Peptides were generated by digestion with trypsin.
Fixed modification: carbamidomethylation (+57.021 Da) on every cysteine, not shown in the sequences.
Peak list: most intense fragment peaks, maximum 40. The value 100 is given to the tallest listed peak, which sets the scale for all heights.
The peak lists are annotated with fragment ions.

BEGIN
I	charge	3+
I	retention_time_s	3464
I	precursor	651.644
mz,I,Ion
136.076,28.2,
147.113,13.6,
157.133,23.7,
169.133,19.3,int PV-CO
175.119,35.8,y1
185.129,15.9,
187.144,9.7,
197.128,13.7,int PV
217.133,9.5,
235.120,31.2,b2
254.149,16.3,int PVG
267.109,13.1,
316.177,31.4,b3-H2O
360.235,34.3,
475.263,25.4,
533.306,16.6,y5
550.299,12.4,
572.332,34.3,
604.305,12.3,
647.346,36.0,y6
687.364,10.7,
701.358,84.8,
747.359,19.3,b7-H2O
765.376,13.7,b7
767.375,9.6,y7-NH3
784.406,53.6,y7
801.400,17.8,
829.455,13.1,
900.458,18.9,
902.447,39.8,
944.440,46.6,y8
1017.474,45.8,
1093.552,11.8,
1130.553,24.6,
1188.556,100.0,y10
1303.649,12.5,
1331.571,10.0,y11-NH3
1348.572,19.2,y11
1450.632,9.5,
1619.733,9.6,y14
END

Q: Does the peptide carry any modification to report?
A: None to report.

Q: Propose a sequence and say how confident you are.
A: HPVGITCPFCHNSGITR, 0.99
Probable second peptide in the scan: ALVHEYFTYKPEDGKR (3+, m/z 651.67): b2 185.129, y3 360.235, y4 475.263, b5 550.299, y5 604.305, y6 701.358, y7 829.455